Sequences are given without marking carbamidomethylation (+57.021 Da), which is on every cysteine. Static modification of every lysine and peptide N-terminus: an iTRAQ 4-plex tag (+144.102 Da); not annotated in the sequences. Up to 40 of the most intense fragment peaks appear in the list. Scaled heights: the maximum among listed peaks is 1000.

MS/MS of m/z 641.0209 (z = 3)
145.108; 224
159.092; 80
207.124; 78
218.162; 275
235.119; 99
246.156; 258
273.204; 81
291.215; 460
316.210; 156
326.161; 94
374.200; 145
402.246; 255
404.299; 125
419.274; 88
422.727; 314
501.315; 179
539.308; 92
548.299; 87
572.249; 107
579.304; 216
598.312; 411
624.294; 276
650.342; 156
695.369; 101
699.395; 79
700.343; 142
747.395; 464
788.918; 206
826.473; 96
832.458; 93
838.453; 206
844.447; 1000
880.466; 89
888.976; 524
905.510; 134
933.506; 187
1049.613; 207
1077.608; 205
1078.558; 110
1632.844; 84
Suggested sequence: TVGVWRPHPPACQK
Certainty: 99%
Modifications: only the fixed ones
Elemental formula: C81[13C]6H137N25[15N]2O20S
Monoisotopic mass: 1920.0396 Da
Precursor error: +0.7 ppm
Matched intensity: 67%
From protein: Zona pellucida sperm-binding protein 3 receptor (Zp3r, Q60736)
Protein positions: 207-220
Precursor neutral mass: 1920.041 Da
Order not fixed by the main ion series: W5-R6, P7-H8
What each peak is: 844.447 -> y6, 747.395 -> y5, 291.215 -> y1, 422.727 -> y6 2+, 218.162 -> a1, 246.156 -> b1, 402.246 -> b3, 145.108 -> intact tag, 579.304 -> y3, 1049.613 -> a8, 788.918 -> y12 2+, 838.453 -> y13 2+, 1077.608 -> b8, 501.315 -> b4, 650.342 -> y4, 374.200 -> y5 2+, 1078.558 -> y8, 235.119 -> int PH, 826.473 -> b6-NH3, 539.308 -> b8 2+, 419.274 -> y2, 273.204 -> y1-H2O, 159.092 -> imm(W), 207.124 -> int PH-CO

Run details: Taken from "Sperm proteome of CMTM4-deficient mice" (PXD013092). Sample from Mus musculus. Enzyme: trypsin. Measured on Q Exactive.